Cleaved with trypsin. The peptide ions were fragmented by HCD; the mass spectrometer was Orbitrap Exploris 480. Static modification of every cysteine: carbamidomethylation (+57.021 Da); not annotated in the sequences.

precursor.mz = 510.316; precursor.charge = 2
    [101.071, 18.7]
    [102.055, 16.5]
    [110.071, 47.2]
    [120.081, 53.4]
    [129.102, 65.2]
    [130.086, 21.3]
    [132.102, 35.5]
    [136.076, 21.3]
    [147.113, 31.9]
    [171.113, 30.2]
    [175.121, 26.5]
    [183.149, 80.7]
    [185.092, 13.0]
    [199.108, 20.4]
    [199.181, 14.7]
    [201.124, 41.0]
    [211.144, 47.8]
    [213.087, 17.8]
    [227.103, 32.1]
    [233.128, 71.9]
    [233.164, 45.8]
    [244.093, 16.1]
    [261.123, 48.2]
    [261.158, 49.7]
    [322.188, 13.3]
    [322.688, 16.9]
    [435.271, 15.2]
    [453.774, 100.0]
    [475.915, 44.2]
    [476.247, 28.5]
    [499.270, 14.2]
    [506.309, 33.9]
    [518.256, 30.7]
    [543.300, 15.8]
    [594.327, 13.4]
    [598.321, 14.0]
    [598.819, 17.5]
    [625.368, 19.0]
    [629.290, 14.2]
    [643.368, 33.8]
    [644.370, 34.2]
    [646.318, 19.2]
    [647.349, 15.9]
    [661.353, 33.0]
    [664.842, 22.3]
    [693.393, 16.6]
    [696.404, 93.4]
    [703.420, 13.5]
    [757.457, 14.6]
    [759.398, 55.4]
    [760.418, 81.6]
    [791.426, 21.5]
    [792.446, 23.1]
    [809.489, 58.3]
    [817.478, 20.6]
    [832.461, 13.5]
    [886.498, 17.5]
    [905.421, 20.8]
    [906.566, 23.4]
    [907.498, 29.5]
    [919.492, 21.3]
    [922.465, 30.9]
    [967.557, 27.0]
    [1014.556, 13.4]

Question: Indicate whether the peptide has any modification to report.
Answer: Modifications to report: none.

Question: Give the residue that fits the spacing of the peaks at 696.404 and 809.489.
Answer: Gap: 113.085 | Match: leucine or isoleucine (L/I) | Residue mass: 113.084

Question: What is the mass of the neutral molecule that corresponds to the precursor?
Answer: With 1.00728 as the proton mass, (m/z − 1.00728) × 2 = 1018.617 Da.

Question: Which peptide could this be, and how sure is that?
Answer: LPIALDHLK
Certainty: 0.99

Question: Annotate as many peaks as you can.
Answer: 110.071 (Imm-H) | 129.102 (y1-H2O) | 130.086 (y1-NH3) | 147.113 (y1) | 183.149 (a2) | 211.144 (b2) | 453.774 (y8^2) | 625.368 (y5) | 647.349 (int. PIALDH) | 696.404 (y6) | 809.489 (y7)

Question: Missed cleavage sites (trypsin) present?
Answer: Zero missed sites.

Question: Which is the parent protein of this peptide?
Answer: Uncharacterized protein (DWZ95_11715, A0A3E4KTU7, Bacteroides intestinalis), residues 572 to 580 (shared; other genes: 1).

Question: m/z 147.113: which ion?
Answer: Identity of m/z 147.113: y1 - the last residue (K), charge 1+.

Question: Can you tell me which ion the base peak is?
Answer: Peak at m/z 453.774, assigned y8^2: the last 8 residues (PIALDHLK), charge 2+.